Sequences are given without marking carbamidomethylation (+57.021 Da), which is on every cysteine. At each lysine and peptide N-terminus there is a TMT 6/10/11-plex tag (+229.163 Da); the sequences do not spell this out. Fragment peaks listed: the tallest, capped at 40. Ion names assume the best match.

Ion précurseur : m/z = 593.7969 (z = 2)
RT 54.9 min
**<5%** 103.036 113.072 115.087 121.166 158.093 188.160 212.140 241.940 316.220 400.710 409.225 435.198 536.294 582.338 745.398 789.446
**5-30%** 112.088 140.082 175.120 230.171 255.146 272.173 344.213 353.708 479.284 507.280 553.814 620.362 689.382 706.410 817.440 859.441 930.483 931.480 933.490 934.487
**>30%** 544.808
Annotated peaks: y1 +R at 175.120; y2 +P at 272.173; b1 +N at 344.213; b2 +Y at 507.280; b3 +L at 620.362; y1-NH3 at 158.093; y2-NH3 at 255.146; y5-H3PO4 at 582.338; y6-H3PO4 at 745.398; b4-H3PO4 at 689.382; b5-H3PO4 at 817.440; a1 at 316.220; a2 at 479.284; precursor-H3PO4++ at 544.808; Imm-R-NH3 at 112.088; whole tag at 230.171
Best hit: NYLS[Phospho]QPR
Match confidence: very strong, 99%
Modifications: phosphorylation on S4
Share of listed intensity explained: 63%
Cleavages seen: 5 of 6
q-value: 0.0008

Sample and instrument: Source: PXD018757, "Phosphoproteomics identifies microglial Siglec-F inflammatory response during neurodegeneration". Source organism: Mus musculus. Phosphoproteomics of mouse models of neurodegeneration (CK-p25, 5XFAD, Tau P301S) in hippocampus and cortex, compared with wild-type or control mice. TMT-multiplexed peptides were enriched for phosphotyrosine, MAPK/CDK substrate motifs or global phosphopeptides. The sample: method: TMT labelled, phosphopeptide enrichment, LC-MS/MS. Enzymatic digestion was performed using trypsin. Ion dissociation was performed by HCD.